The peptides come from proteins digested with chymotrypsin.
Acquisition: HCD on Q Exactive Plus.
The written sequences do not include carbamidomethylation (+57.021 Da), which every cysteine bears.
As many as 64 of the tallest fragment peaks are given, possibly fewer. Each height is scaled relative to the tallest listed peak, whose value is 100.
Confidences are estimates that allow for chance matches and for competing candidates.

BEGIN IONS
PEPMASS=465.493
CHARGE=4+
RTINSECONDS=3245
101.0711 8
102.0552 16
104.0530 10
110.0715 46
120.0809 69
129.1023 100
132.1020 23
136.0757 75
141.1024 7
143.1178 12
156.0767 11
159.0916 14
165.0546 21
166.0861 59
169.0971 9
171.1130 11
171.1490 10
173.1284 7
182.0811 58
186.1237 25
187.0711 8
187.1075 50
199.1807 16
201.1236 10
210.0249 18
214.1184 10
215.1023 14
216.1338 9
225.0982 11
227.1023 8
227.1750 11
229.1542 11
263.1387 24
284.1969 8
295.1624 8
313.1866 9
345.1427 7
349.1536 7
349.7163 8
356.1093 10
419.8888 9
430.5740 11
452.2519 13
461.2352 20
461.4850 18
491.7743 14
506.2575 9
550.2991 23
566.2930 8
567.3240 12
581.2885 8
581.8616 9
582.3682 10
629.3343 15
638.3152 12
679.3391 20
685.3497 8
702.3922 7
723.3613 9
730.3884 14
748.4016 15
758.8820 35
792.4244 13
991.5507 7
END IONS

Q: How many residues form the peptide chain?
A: 16 residues in total.

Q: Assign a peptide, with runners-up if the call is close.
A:
#1 KDVAGMHEAKLEVREF [0.99]

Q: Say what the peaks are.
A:
- 102.0552: imm E
- 104.0530: imm M
- 110.0715: imm H
- 120.0809: imm F
- 166.0861: y1
- 216.1338: a2
- 227.1023: b2-NH3
- 419.8888: y10+++
- 452.2519: y7-NH3++
- 461.2352: prec-NH3++++
- 461.4850: prec-NH3++++ iso1
- 506.2575: y13+++
- 550.2991: y4
- 629.3343: y10++
- 679.3391: y5
- 723.3613: y12++
- 758.8820: y13++
- 792.4244: y6
- 991.5507: y8

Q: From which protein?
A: Mitochondrial inner membrane m-AAA protease component paraplegin (SPG7, Q9UQ90), residues 309 to 324.